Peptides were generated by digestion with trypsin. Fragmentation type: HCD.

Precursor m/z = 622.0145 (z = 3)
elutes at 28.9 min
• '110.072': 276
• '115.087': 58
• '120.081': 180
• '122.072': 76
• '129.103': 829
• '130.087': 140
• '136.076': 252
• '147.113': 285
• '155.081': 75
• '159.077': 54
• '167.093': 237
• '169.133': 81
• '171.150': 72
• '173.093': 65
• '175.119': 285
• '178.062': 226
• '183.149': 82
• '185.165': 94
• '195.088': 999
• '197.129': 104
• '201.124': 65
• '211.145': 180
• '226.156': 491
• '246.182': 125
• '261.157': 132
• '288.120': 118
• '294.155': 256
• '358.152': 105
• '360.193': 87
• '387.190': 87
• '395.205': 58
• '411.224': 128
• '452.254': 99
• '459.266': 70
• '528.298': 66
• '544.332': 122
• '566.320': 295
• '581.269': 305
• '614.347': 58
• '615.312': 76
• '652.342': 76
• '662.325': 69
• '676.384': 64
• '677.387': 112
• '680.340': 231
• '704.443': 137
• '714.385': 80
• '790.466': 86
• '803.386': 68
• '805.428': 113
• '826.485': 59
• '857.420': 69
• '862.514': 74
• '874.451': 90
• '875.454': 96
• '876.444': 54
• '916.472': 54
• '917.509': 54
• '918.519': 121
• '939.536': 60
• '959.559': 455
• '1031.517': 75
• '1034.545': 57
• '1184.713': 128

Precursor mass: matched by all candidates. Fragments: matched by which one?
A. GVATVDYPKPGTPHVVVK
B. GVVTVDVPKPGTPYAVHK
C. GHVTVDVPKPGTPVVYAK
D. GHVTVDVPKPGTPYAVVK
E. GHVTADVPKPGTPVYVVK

E, namely GHVTADVPKPGTPVYVVK. How many b and y ions does each candidate match? 3 for A, 2 for B, 5 for C, 6 for D and 12 for E.

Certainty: confident, 99%
Peak annotations:
ion	m/z
b2	195.088
y1-H2O	129.103
int(PK)	226.156
y9	959.559
b6	581.269
y1	147.113
H immonium	110.072
b3	294.155
Y immonium	136.076
a2	167.093
b7	680.340
y1-NH3	130.087
y6	704.443
y11	1184.713
y2	246.182
y10++	544.332
int(TAD)	288.120
int(VP)	197.129
int(PGTPV)	452.254
int(PVY)	360.193
int(VTAD)	387.190
int(VP-CO)	169.133
a7	652.342
int(PGTPVY)	615.312
int(PG)	155.081
y8	862.514
b7-H2O	662.325
int(VT)	201.124
int(TA)	173.093
y16-H2O++	826.485
b4	395.205
int(GT)	159.077